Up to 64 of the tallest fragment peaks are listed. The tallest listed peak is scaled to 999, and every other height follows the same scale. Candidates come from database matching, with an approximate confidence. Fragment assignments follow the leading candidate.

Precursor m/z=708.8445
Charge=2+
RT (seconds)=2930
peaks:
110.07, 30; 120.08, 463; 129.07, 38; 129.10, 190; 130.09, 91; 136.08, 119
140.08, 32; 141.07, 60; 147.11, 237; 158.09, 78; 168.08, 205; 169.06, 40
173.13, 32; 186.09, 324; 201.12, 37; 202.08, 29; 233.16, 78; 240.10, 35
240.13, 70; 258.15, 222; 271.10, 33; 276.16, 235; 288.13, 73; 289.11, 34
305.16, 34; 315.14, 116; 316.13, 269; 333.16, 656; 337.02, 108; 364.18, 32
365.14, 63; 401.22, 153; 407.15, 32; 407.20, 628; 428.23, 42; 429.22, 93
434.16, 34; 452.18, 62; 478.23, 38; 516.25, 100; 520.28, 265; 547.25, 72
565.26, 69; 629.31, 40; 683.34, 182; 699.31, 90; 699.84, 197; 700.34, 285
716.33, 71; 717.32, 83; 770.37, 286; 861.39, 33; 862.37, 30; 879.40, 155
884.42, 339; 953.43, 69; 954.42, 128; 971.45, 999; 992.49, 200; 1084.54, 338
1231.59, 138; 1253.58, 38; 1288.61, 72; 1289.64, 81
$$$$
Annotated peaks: 147.11 [y1]; 276.16 [y2]; 407.20 [y3]; 520.28 [y4]; 683.34 [y5]; 770.37 [y6]; 884.42 [y7]; 971.45 [y8]; 1084.54 [y9]; 1231.59 [y10]; 1288.61 [y11]; 186.09 [b2]; 333.16 [b3]; 129.10 [y1-H2O]; 130.09 [y1-NH3]; 258.15 [y2-H2O]; 953.43 [y8-H2O]; 954.42 [y8-NH3]; 168.08 [b2-H2O]; 169.06 [b2-NH3]; 315.14 [b3-H2O]; 316.13 [b3-NH3]; 428.23 [b4-H2O]; 429.22 [b4-NH3]; 516.25 [b5-NH3]; 629.31 [b6-H2O]; 716.33 [b7-H2O]; 717.32 [b7-NH3]; 879.40 [b8-H2O]; 992.49 [b9-H2O]; 158.09 [a2]; 305.16 [a3]; 699.84 [prec-H2O²⁺]; 173.13 [int. LS-CO]; 201.12 [int. LS]; 202.08 [int. SN]; 271.10 [int. SNS-H2O]; 289.11 [int. SNS]; 364.18 [int. SYI]; 365.14 [int. NSY]; 452.18 [int. SNSY]; 478.23 [int. NSYI]; 120.08 [Imm-F]; 136.08 [Imm-Y]; 700.34 [prec-H2O²⁺ iso1]
First choice: QGFLSNSYIMEK (near certain, 99%)
Monoisotopic mass: 1415.6755 Da | Error: -0.7 ppm | Backbone bonds with an ion: 11 of 11 | Measured neutral mass: 1415.674 Da

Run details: Material from Homo sapiens was analysed. Fragmentation = HCD.